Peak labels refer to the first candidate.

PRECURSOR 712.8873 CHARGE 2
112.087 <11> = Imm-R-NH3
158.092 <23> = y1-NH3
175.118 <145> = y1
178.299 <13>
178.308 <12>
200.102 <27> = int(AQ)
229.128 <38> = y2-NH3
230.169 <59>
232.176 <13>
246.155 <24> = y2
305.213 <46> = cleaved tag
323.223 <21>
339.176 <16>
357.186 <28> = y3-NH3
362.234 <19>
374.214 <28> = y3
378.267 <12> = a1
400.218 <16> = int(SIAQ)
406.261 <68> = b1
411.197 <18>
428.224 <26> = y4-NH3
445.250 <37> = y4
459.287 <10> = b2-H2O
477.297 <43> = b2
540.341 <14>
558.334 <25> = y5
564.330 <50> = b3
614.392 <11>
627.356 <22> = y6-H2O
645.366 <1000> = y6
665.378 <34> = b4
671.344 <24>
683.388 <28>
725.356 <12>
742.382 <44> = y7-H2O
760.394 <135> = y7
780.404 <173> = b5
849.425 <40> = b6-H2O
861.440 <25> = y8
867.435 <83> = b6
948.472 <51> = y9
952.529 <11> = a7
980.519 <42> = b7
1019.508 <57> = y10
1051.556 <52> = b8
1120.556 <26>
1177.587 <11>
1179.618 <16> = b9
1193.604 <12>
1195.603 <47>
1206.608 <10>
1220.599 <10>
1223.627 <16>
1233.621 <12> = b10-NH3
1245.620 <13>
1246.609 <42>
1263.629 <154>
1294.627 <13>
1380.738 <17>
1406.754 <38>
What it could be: {"(tmtpro)-TASTN(deam)SIAQAR": 0.99}
Modifications: a TMTpro tag on the N-terminus and deamidation on N5; Molecular formula: C52[13C]7H102N16[15N]2O22; Precursor error: +0.6 ppm; Explained intensity: 79%; Protein: Guanine nucleotide-binding protein G(I)/G(S)/G(O) subunit gamma-12 (Gng12, Q9DAS9); Protein's organism: Mus musculus; Measured neutral mass: 1423.760 Da; Stretches of unproven order: none

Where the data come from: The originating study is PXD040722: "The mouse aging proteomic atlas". Sample origin: Mus musculus. Sample conditions: strain: C57BL/6J; genotype: wild type; mixed in run: ages 6, 15, 24 and 30 months. Protease used: trypsin. Spectra from Orbitrap Fusion Lumos.